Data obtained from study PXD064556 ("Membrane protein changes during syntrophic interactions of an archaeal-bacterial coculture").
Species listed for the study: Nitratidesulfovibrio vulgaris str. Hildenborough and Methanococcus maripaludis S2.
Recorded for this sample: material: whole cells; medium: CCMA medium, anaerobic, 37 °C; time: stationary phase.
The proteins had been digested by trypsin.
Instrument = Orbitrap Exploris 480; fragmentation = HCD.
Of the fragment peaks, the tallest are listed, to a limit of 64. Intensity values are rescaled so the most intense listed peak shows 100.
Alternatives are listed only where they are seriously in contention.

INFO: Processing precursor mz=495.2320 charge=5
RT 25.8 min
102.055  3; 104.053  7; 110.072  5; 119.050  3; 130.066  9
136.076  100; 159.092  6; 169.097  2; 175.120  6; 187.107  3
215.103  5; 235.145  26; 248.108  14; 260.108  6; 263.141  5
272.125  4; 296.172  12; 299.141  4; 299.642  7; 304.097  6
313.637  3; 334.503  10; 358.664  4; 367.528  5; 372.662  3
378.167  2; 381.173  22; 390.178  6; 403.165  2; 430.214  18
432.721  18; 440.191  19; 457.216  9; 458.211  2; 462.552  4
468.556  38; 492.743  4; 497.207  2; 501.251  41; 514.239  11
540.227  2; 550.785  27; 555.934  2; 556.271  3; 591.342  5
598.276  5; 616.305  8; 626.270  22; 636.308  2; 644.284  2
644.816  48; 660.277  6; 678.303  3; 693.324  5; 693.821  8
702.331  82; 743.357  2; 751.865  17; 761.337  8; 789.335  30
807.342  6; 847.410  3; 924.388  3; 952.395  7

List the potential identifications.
{"EGDRWYYVDGMVHGSEPYRR": "confident, 99%"}

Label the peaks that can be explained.
175.120  y(1)
591.342  y(4)
296.172  y(4)²⁺
432.721  y(7)²⁺
501.251  y(8)²⁺
334.503  y(8)³⁺
550.785  y(9)²⁺
367.528  y(9)³⁺
616.305  y(10)²⁺
644.816  y(11)²⁺
430.214  y(11)³⁺
702.331  y(12)²⁺
468.556  y(12)³⁺
751.865  y(13)²⁺
555.934  y(14)³⁺
644.284  b(5)
807.342  b(6)
847.410  y(7)-NH3
492.743  y(8)-NH3²⁺
636.308  y(11)-NH3²⁺
693.324  y(12)-H2O²⁺
693.821  y(12)-NH3²⁺
743.357  y(13)-NH3²⁺
440.191  b(4)-H2O
626.270  b(5)-H2O
313.637  b(5)-H2O²⁺
789.335  b(6)-H2O
952.395  b(7)-H2O
102.055  a(1)
187.107  internal VD-CO
215.103  internal VD
235.145  internal YV-CO
263.141  internal YV
272.125  internal VDG
304.097  internal DGM
378.167  internal YVD
403.165  internal VDGM
104.053  imm M
110.072  imm H
136.076  imm Y
159.092  imm W
556.271  y(14)³⁺ 13C